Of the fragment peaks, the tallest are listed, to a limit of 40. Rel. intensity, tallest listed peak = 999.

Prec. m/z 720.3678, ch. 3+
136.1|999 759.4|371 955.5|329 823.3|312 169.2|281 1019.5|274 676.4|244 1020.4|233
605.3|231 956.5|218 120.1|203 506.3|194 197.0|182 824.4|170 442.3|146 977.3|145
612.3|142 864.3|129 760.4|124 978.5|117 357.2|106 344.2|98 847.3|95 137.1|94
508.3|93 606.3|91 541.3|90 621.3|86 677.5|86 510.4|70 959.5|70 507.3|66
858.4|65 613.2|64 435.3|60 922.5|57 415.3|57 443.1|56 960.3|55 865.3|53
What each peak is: {"120.1": "immonium F", "136.1": "immonium Y", "435.3": "y3", "506.3": "y4", "507.3": "y4 isotope", "508.3": "b4", "510.4": "y9++", "605.3": "y5", "606.3": "y5 isotope", "621.3": "b5", "676.4": "y6", "677.5": "y6 isotope", "823.3": "y7", "824.4": "y7 isotope", "847.3": "b7-NH3", "864.3": "b7", "865.3": "b7 isotope", "922.5": "y8", "959.5": "b8-H2O", "977.3": "b8", "1019.5": "y9"}
Plausible peptides:
1) YDTQIENIYPVFAVAM[Oxidation]LR (near certain)
Monoisotopic mass: 2158.0769 Da
Cleavages seen: 11 of 17
From protein: Uncharacterized protein (SPN3US_0103, G5DEJ6)
Location: 100-117

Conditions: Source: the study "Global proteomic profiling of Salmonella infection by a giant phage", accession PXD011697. This sample is of Salmonella phage SPN3US origin. Proteins were cut into peptides with trypsin. The mass spectrometer used for acquisition was Orbitrap Fusion Lumos. Expect fragment mass errors of up to 0.5 m/z.